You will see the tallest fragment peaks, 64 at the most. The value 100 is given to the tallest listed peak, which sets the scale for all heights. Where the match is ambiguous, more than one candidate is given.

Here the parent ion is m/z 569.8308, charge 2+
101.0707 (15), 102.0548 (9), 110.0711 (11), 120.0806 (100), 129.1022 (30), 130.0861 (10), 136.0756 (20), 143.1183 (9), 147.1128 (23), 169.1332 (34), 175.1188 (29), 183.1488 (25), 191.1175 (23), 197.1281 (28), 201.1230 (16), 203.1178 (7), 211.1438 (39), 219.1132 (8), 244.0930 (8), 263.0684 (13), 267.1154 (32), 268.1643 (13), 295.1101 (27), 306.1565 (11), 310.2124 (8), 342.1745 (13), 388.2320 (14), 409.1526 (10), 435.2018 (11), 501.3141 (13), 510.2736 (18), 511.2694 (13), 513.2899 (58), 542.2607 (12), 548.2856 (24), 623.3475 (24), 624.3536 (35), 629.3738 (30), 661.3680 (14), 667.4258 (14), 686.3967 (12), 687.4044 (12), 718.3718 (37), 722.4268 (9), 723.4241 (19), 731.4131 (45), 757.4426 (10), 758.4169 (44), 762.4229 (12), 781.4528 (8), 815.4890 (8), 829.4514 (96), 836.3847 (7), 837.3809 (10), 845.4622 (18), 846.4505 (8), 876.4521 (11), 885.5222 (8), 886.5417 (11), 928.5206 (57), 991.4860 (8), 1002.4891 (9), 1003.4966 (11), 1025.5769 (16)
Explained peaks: y1+ 175.12, y4+ 388.23, y5+ 501.31, y6+ 629.37, y7+ 758.42, y8+ 829.45, y9+ 928.52, y10+ 1025.58, y10++ 513.29, b2+ 211.14, b3+ 310.21, a2+ 183.15, internal-PVA 268.16, imm. Q 101.07, imm. E 102.05
Sequence: LPVAEQLAAAR - 99%
Molecular formula: C50H87N15O15 | Calculated monoisotopic mass: 1137.6506 Da | Precursor mass error: -3.1 ppm | Share of listed intensity explained: 35% | Cleavages seen: 8 of 10 | Source protein: LysM domain-containing protein (RL1535, Q1MJ30) | Position in protein: 499-509 | Residues whose order the peaks leave open: none

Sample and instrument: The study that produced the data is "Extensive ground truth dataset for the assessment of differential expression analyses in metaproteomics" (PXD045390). Proteins were proteolysed with trypsin. Peptides were fragmented with HCD and the spectra were recorded on Orbitrap Exploris 480.